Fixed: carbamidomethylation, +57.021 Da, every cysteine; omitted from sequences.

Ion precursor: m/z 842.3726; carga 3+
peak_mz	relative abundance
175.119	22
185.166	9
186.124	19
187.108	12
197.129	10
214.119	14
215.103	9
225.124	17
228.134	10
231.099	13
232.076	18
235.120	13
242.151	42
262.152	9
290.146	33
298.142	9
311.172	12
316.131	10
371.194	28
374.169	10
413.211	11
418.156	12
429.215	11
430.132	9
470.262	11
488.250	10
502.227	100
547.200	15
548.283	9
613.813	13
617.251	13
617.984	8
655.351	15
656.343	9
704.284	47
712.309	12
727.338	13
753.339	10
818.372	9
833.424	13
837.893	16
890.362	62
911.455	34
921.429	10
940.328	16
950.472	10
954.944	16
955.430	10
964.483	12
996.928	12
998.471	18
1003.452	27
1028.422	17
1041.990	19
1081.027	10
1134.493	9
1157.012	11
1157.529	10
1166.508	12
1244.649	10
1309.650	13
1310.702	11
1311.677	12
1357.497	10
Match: LQEVPHEGPM[+15.9949]CDLLWSDPDDR
Assignment confidence: firm, 99%
Mods: oxidation on M10
Formula: C107H161N29O38S2
Explained intensity: 46%
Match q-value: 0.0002
Measured neutral mass: 2524.096 Da
Assigned peaks:
- y4, 502.227
- y7, 890.362
- y6, 704.284
- b2, 242.151
- y2, 290.146
- b3, 371.194
- y8, 1003.452
- y1, 175.119
- b2-NH3, 225.124
- y17²⁺, 1028.422
- b16²⁺, 954.944
- y5, 617.251
- internal PH, 235.120
- b7, 833.424
- b4, 470.262
- internal VP, 197.129
- b13-NH3²⁺, 753.339
- b14²⁺, 818.372

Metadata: Organism of origin: Mus musculus. Whole mouse brain lysed in SDC, reduced/alkylated, trypsin digested, HLB-SPE cleanup; Easy-nLC 1000 with 7 cm C18-AQ column, 12 or 120 min gradients, Q Exactive positive mode, top-15 DDA HCD. Digestion was done with trypsin. Fragmentation by HCD; spectra measured on Q Exactive.